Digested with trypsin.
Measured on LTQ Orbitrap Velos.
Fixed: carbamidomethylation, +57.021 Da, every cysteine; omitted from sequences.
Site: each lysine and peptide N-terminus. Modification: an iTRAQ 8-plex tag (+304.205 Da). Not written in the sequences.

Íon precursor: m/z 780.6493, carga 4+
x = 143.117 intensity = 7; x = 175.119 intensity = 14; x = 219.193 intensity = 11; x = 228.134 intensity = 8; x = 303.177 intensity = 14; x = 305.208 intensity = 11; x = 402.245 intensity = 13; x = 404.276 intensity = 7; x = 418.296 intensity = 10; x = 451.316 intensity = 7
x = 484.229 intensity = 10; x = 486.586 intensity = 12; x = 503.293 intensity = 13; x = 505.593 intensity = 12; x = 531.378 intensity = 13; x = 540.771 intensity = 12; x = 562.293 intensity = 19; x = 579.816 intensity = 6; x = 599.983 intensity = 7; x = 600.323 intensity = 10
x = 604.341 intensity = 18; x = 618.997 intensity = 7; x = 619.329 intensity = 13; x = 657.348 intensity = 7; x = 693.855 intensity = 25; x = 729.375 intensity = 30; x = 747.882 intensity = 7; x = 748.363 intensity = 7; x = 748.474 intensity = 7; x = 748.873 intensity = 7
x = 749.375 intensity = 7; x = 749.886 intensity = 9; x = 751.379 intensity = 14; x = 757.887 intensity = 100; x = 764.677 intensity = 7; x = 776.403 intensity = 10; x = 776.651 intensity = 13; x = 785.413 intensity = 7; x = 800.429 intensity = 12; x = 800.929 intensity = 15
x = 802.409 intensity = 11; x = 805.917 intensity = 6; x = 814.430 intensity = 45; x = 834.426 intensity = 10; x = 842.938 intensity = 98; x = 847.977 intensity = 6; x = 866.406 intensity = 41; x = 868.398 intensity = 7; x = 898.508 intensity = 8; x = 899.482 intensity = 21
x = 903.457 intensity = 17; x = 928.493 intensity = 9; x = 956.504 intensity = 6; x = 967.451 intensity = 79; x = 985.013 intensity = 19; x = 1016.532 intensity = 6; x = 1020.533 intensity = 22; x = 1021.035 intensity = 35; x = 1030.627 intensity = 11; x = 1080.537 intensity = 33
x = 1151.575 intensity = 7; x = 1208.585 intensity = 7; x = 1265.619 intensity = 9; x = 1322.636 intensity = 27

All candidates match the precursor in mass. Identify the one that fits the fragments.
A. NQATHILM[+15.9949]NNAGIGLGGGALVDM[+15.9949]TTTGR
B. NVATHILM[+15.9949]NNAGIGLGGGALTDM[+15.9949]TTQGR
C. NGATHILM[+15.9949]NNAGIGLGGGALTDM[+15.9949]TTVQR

C, that is, NGATHILM[+15.9949]NNAGIGLGGGALTDM[+15.9949]TTVQR.

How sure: 0.99
Ions assigned: y1 175.119; int(VQ) 228.134; y2 303.177; y3 402.245; y8²⁺ 484.229; y4 503.293; y9²⁺ 540.771; b8²⁺ 579.816; y5 604.341; b10²⁺ 693.855; b11²⁺ 729.375; b12-NH3²⁺ 749.375; y6 751.379; b12²⁺ 757.887; p-NH3⁴⁺ 776.403; p-NH3⁴⁺ 13C 776.651; b5 785.413; y7-CH4SO 802.409; b13-NH3²⁺ 805.917; b13²⁺ 814.430; b14-NH3²⁺ 834.426; b14²⁺ 842.938; y7 866.406; b6 898.508; b15²⁺ 899.482; y8-CH4SO 903.457; b17²⁺ 956.504; y8 967.451; b18²⁺ 985.013; y9-CH4SO 1016.532; b19²⁺ 1020.533; b19²⁺ 13C 1021.035; y9 1080.537; y10 1151.575; y11 1208.585; y12 1265.619; y13 1322.636